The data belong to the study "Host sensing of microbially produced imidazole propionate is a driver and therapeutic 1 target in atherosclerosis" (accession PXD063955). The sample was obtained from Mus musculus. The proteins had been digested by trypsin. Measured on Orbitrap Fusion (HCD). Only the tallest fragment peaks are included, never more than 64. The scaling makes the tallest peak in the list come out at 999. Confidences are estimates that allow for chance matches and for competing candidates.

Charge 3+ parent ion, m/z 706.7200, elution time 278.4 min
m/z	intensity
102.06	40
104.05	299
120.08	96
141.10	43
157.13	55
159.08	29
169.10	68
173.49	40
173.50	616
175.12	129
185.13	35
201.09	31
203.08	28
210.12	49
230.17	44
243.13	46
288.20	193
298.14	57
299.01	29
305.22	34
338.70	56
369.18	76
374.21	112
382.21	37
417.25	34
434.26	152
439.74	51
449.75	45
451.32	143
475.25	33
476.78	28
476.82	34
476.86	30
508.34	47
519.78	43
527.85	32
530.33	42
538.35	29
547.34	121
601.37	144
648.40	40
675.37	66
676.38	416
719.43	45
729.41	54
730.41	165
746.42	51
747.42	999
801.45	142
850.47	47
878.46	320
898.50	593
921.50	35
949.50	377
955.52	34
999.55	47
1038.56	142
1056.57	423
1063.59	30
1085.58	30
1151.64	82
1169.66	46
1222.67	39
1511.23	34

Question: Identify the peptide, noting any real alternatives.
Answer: (+304.21)-ELEAMALGTPAEAIEIR (prob. 99%)

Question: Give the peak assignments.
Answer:
| m/z | ion |
|---|---|
| 102.06 | imm(E) |
| 104.05 | imm(M) |
| 141.10 | internal-PA-CO |
| 157.13 | internal-AL-CO |
| 159.08 | internal-GT |
| 169.10 | internal-PA |
| 175.12 | y1 |
| 185.13 | internal-AL |
| 201.09 | internal-EA |
| 203.08 | internal-AM |
| 243.13 | internal-LE |
| 288.20 | y2 |
| 298.14 | internal-PAE |
| 305.22 | tag ion |
| 369.18 | internal-PAEA |
| 417.25 | y3 |
| 434.26 | b1 |
| 449.75 | y8^2+ |
| 519.78 | y10-H2O^2+ |
| 530.33 | y4 |
| 547.34 | b2 |
| 601.37 | y5 |
| 648.40 | a3 |
| 676.38 | b3 |
| 719.43 | a4 |
| 729.41 | b4-H2O |
| 730.41 | y6 |
| 747.42 | b4 |
| 801.45 | y7 |
| 850.47 | a5 |
| 878.46 | b5 |
| 898.50 | y8 |
| 921.50 | a6 |
| 949.50 | b6 |
| 999.55 | y9 |
| 1038.56 | y10-H2O |
| 1056.57 | y10 |
| 1151.64 | y11-H2O |
| 1169.66 | y11 |
| 1222.67 | y12-H2O |

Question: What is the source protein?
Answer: Isoform 3 of Transforming acidic coiled-coil-containing protein 2 (Tacc2, Q9JJG0-3), residues 693 to 709; number of other genes with the same peptide: 2.

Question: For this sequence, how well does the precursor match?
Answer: Theory gives m/z 706.7194; the error is then +0.9 ppm.

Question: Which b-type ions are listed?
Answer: b1, b2, b3, b4, b5 and b6.

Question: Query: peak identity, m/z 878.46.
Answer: The annotation at m/z 878.46 is b5, which stands for the first 5 residues (ELEAM), charge 1+.